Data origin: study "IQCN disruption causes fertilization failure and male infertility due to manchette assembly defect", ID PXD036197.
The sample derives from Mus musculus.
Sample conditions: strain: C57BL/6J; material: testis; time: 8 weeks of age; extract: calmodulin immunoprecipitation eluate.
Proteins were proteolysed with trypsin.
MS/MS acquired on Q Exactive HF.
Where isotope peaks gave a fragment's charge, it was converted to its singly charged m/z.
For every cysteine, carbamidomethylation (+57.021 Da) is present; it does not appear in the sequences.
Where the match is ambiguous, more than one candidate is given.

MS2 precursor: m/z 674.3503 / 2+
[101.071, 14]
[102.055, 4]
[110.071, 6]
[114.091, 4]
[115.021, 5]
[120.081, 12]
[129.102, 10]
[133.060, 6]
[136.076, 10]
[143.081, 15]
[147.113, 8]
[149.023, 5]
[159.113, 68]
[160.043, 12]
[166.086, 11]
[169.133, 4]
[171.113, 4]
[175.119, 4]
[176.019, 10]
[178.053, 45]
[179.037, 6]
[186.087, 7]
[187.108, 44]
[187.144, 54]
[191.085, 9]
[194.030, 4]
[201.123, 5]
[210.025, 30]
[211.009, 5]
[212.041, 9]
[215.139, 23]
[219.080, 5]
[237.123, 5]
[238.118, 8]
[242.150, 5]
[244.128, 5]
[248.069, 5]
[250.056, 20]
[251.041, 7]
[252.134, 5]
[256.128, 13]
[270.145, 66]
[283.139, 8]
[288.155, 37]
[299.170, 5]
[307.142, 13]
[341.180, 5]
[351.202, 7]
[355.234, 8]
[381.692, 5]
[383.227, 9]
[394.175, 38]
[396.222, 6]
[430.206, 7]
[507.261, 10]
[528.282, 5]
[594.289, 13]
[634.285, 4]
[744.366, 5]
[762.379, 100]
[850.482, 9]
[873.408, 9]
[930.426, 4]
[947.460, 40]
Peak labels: y1 = 147.113, y2 = 307.142, y3 = 394.175, y4 = 507.261, y5 = 594.289, y7 = 762.379, y7^2 = 381.692, y9 = 947.460, b2 = 187.108, b3 = 288.155, y1-H2O = 129.102, y7-H2O = 744.366, y8-NH3 = 873.408, y9-NH3 = 930.426, b3-H2O = 270.145, b4-H2O = 383.227, a2 = 159.113, int. IG = 171.113, int. GQ = 186.087, int. TI-CO = 187.144, int. VT = 201.123, int. TI = 215.139, int. PAS-H2O = 238.118, int. SC = 248.069, int. PAS = 256.128, int. GQP = 283.139, int. IGQ = 299.170, int. IGQP = 396.222, imm. Q = 101.071
Proposed peptide: SVTIGQPASISCK (99%)
Mods: only the fixed ones
Monoisotopic mass: 1346.6864 Da
Explained intensity: 67%
Bonds covered: 9 of 12
Specificity: one end was not made by the enzyme